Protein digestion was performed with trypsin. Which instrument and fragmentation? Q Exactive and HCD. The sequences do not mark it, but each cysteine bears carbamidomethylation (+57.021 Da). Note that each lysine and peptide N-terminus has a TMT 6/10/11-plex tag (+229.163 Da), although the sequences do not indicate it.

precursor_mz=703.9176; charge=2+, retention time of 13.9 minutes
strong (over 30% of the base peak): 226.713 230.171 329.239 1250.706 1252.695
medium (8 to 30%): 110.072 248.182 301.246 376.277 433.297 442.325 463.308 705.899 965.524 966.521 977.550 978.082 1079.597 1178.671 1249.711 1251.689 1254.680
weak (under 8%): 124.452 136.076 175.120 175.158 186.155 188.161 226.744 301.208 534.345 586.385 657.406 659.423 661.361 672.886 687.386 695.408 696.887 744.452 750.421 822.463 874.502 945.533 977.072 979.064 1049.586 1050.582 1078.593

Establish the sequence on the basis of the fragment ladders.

The 2+ precursor ion, m/z 703.9176, has neutral mass 1405.821 Da.

y ions: C-terminus first, starting mass water plus a proton (19.018):
y1 376.277: +357.259 = K(+229.16)
y2 463.308: +87.031 = S
y3 534.345: +71.037 = A
y5 750.421: +216.076 = a gap (could be D + T, or E + S, in either order)
y ion 965.524: +215.103 = a gap (could be N + T, or Q + S, in either order)
y ion 1078.593: +113.069 = L/I
Last y ion to whole peptide (MH+): 328.23 = V with the terminal +229.16

b series, reading in from the N-terminus, initial value a proton (1.007):
b1 329.239: +328.232 = V with the terminal +229.16
b2 442.325: +113.086 = L/I
b4 586.385: +144.060 = a gap (could be G + S, in either order)
b5 657.406: +71.021 = A
b6 744.452: +87.046 = S

The complement of y 534.345 lies 129.04 from b 744.452: E

These steps get as far as VL[144.060]ASEASK, leaving the gaps open. L = Leu or Ile.

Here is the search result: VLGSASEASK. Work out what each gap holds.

144.060: GS, 144.053 by calculation
The peptide's calculated mass is 1405.818 Da.

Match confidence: highly likely
Peak annotations: y_1 = 376.277 | y_2 = 463.308 | y_3 = 534.345 | y_5 = 750.421 | y_8 = 965.524 | y_9 = 1078.593 | b_1 = 329.239 | b_2 = 442.325 | b_4 = 586.385 | b_5 = 657.406 | b_6 = 744.452 | a_1 = 301.246 | parent-NH3++ = 695.408 | tag ion = 230.171